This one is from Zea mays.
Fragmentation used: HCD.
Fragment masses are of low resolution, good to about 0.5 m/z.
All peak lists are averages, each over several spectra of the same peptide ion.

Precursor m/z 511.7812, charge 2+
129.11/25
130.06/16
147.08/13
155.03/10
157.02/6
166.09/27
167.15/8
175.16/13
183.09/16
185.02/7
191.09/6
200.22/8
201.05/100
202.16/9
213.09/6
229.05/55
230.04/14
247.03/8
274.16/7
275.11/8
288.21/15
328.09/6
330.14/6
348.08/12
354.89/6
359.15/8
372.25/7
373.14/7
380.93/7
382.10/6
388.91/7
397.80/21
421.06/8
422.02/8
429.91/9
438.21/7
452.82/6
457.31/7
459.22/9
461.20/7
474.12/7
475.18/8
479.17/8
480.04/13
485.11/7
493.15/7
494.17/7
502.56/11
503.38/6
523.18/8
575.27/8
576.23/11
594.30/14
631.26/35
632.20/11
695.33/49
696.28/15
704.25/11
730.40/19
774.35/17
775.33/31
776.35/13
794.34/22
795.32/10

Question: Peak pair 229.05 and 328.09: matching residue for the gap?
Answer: It works out to 99.04, which fits valine (V) (residue mass 99.07).

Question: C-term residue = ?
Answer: Lysine [K].

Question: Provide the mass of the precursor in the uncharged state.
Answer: Neutral mass: 1021.548 Da; formula: (m/z − 1.00728) × 2.

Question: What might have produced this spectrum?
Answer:
#1 DLVTATM(+15.99)KK (firm)

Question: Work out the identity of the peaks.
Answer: 129.11: y1-H2O+, 147.08: y1+, 201.05: a2+, 229.05: b2+, 275.11: y2+, 328.09: b3+, 348.08: y6++, 397.80: y7++, 523.18: y4+, 576.23: y5-H2O+, 594.30: y5+, 695.33: y6+, 696.28: y6+ M+1, 730.40: b7-H2O+, 794.34: y7+, 795.32: y7+ M+1

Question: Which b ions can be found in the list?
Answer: b2 and b3.

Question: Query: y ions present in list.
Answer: y1, y2, y4, y5, y6 and y7.

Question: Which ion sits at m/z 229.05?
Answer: Assignment for m/z 229.05: b2+, i.e. the first 2 residues (DL), charge 1+.